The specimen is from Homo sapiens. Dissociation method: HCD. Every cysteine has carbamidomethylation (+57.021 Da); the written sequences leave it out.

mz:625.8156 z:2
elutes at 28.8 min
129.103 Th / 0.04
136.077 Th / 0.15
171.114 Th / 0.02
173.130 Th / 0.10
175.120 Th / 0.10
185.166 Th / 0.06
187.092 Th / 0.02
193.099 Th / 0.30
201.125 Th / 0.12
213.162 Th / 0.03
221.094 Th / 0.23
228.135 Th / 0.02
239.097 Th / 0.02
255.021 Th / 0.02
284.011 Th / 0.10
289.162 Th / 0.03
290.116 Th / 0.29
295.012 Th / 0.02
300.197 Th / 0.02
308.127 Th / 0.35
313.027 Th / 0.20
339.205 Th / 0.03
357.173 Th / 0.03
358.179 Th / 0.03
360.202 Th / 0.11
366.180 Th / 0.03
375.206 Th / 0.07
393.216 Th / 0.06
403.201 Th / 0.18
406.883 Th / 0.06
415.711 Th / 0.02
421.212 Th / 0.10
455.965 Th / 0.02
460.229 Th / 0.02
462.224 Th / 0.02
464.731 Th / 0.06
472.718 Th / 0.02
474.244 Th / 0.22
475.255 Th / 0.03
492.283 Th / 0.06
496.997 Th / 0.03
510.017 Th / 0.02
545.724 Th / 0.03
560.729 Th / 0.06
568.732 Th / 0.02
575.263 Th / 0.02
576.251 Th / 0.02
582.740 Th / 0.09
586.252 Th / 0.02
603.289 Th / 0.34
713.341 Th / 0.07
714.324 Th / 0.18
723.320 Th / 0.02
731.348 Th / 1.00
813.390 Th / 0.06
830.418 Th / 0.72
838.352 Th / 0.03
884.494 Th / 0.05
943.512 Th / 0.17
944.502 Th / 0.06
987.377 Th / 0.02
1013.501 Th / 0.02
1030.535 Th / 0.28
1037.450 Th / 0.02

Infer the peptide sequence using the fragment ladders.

Neutral precursor mass: 1249.617 Da, from m/z 625.8156 at charge 2+.

Beginning at water plus a proton (19.018), read the y ions from the C-terminus:
y1 175.120: +156.102 = R
y3 360.202: +185.082 = a gap that fits A + N, or G + Q (order open)
y4 474.244: +114.042 = N
y5 603.289: +129.045 = E
y6 731.348: +128.059 = Q
y7 830.418: +99.070 = V
y8 943.512: +113.094 = L/I
y9 1030.535: +87.023 = S
From the last y ion up to MH+: 220.09 = a gap that fits G + Y (order open)

b ladder as read from the N-terminus, with a proton (1.007) as the base:
b2 221.094: +220.087 = a gap that fits G + Y (order open)
b3 308.127: +87.033 = S
b4 421.212: +113.085 = L/I

Partial sequence: <gap 220.087>SLVQEN<gap 185.082>R. Mass does not tell L from I, so L stands for either.

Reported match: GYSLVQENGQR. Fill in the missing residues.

GY weighs 220.085, for the gap of 220.087.
GQ weighs 185.080, for the gap of 185.082.
Total: 1249.605 Da calculated, 1249.617 Da from the precursor.

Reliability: 99%
Labelled peaks: 175.120 = y1, 360.202 = y3, 474.244 = y4, 603.289 = y5, 731.348 = y6, 366.180 = y6++, 830.418 = y7, 415.711 = y7++, 943.512 = y8, 1030.535 = y9, 221.094 = b2, 308.127 = b3, 421.212 = b4, 713.341 = y6-H2O, 714.324 = y6-NH3, 357.173 = y6-H2O++, 813.390 = y7-NH3, 1013.501 = y9-NH3, 290.116 = b3-H2O, 403.201 = b4-H2O, 193.099 = a2, 393.216 = a4, 173.130 = internal-SL-CO, 185.166 = internal-LV-CO, 201.125 = internal-SL, 213.162 = internal-LV, 228.135 = internal-VQ, 136.077 = Y immonium